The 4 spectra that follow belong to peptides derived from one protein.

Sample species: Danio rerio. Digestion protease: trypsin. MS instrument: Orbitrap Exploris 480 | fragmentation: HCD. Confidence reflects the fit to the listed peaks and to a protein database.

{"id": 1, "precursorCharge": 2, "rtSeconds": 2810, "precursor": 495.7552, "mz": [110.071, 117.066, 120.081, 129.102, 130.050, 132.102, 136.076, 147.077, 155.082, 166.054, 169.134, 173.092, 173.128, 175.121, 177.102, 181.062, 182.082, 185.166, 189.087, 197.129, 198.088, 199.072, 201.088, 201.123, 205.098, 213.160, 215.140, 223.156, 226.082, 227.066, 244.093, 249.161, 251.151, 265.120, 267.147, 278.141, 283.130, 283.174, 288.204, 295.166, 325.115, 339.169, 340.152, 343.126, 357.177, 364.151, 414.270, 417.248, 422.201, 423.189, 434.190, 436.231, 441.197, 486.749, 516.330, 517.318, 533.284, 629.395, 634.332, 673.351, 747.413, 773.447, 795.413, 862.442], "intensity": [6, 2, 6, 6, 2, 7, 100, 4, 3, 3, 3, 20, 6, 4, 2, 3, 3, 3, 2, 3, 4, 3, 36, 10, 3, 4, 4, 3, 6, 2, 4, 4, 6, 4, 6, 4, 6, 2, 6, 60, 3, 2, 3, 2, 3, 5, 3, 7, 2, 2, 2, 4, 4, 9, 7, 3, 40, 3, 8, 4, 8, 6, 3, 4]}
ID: QDLTPGGFR (prob. 0.99)
Annotated peaks: y1 (175.121) | y4 (436.231) | y5 (533.284) | y5^2 (267.147) | y6 (634.332) | y7 (747.413) | y8 (862.442) | b2 (244.093) | b3 (357.177) | b2-H2O (226.082) | b2-NH3 (227.066) | b3-H2O (339.169) | b3-NH3 (340.152) | b4-NH3 (441.197) | p-H2O^2 (486.749) | immonium F (120.081)

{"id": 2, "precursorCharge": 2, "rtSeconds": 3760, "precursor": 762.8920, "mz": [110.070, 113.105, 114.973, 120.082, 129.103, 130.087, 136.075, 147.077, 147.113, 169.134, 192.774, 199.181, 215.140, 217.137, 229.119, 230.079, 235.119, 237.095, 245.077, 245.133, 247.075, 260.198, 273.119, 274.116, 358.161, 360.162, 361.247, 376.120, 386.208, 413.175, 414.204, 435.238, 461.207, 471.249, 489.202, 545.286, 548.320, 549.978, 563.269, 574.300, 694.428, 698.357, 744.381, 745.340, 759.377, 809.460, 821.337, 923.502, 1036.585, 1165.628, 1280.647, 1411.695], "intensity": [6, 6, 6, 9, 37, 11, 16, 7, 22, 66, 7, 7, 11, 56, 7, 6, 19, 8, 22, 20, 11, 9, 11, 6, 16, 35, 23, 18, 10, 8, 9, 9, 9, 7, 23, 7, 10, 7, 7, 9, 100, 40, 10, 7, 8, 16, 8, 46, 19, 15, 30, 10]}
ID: LMDEINDPHVTIK (prob. 0.99)
Annotated peaks: y1 (147.113) | y2 (260.198) | y3 (361.247) | y6 (694.428) | y7 (809.460) | y8 (923.502) | y9 (1036.585) | y10 (1165.628) | y11 (1280.647) | y12 (1411.695) | b2 (245.133) | b3 (360.162) | b4 (489.202) | y1-H2O (129.103) | y1-NH3 (130.087) | a2 (217.137) | a4 (461.207) | internal TI (215.140) | internal ND (230.079) | internal PH (235.119) | internal DE (245.077) | internal MD (247.075) | internal DEI (358.161) | internal MDE (376.120) | internal PHVT (435.238) | internal PHVTI (548.320) | immonium H (110.070)

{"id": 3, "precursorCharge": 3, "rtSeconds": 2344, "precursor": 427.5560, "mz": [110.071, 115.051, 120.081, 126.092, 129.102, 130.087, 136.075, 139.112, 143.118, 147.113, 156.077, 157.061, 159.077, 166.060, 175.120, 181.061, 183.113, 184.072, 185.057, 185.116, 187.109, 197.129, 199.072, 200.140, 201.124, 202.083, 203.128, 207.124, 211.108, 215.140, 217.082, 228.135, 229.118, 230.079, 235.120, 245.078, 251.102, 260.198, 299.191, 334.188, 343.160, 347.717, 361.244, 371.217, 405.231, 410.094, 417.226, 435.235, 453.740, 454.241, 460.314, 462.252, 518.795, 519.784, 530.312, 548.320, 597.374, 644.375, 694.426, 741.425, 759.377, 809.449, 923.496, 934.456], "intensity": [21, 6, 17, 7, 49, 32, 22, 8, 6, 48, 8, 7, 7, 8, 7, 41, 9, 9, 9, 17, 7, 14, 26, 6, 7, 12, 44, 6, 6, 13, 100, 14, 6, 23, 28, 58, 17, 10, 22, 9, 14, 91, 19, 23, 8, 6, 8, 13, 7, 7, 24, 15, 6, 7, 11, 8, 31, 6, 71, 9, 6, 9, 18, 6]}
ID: DEINDPHVTIK (prob. 0.99)
Annotated peaks: y1 (147.113) | y2 (260.198) | y3 (361.244) | y4 (460.314) | y5 (597.374) | y5^2 (299.191) | y6 (694.426) | y6^2 (347.717) | y7 (809.449) | y7^2 (405.231) | y8 (923.496) | y8^2 (462.252) | y9^2 (518.795) | b2 (245.078) | y1-H2O (129.102) | y1-NH3 (130.087) | y8-NH3^2 (453.740) | a2 (217.082) | internal VT-H2O (183.113) | internal TI-H2O (197.129) | internal IN-CO (200.140) | internal VT (201.124) | internal ND-CO (202.083) | internal PH-CO (207.124) | internal TI (215.140) | internal IN (228.135) | internal ND (230.079) | internal PH (235.120) | internal PHV (334.188) | internal IND (343.160) | internal PHVT (435.235) | internal PHVTI (548.320) | immonium H (110.071) | y8-NH3^2 13C (454.241)

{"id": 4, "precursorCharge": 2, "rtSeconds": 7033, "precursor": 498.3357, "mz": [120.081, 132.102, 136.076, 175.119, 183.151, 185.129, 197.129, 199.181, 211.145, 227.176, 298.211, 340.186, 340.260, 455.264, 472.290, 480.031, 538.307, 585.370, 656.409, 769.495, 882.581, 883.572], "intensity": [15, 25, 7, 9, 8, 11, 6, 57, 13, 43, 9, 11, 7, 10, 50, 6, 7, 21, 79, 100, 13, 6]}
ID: ILIALPSLR (prob. 0.99)
Annotated peaks: y1 (175.119) | y4 (472.290) | y5 (585.370) | y6 (656.409) | y7 (769.495) | y8 (882.581) | b2 (227.176) | b3 (340.260) | y4-NH3 (455.264) | a2 (199.181) | internal LP-CO (183.151) | internal IA (185.129) | internal LP (211.145) | internal LIA (298.211)

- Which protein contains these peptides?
  Cytochrome c oxidase subunit 2 (mt-co2, Q9MIY7).

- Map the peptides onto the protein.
  ILIALPSLR (74-82), LMDEINDPHVTIK (86-98), DEINDPHVTIK (88-98), QDLTPGGFR (126-134).

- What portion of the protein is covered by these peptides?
  13% of the protein: 31 of 230 residues.